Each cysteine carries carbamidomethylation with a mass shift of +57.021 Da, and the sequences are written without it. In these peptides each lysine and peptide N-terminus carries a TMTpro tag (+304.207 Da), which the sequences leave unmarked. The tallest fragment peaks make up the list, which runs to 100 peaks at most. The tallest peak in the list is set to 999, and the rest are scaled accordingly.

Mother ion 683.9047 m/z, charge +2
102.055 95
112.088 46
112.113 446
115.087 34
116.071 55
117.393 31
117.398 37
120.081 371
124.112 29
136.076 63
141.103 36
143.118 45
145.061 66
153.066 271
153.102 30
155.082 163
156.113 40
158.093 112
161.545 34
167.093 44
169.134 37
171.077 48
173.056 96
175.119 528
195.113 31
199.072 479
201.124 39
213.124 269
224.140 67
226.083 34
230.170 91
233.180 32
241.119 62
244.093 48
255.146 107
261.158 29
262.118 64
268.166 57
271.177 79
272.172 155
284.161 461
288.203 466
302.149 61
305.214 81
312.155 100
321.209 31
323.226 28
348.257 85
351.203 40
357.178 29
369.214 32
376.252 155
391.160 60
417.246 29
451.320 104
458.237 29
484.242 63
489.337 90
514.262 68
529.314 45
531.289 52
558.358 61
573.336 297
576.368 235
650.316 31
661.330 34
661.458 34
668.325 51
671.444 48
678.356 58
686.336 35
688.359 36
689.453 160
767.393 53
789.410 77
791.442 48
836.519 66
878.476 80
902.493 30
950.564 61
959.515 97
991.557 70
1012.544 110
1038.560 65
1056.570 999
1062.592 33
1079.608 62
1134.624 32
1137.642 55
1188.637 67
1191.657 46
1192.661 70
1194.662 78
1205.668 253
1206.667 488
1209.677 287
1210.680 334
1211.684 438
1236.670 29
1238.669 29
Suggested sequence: ALSIFNELR
Certainty: 99%
Molecular formula: C56[13C]7H104N14[15N]2O17; Calculated mass: 1365.7941 Da; Share of listed intensity explained: 29%; Cleavages seen: 8 of 8; Source protein: Cell division cycle protein 23 homolog (CDC23, Q9UJX2); Taxon: Homo sapiens; Observed mass: 1365.795 Da; Order not fixed by the main ion series: none
Assignments: 102.06 (E immonium), 112.09 (R-NH3 immonium), 120.08 (F immonium), 158.09 (y1-NH3), 175.12 (y1), 271.18 (y2-NH3), 288.20 (y2), 305.21 (intact tag), 348.26 (a1), 357.18 (internal NEL), 376.25 (b1), 391.16 (internal FNE), 417.25 (y3), 489.34 (b2), 514.26 (y4-NH3), 531.29 (y4), 558.36 (b3-H2O), 576.37 (b3), 661.33 (y5-NH3), 661.46 (a4), 671.44 (b4-H2O), 678.36 (y5), 689.45 (b4), 791.44 (y6), 836.52 (b5), 878.48 (y7), 950.56 (b6), 991.56 (y8), 1079.61 (b7)

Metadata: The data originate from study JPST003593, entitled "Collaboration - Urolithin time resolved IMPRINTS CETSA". The sample was obtained from Homo sapiens. Sample details: strain: HEK293; material: cells; fraction: 18. The digest was prepared with trypsin. Which instrument and fragmentation? Q Exactive and HCD.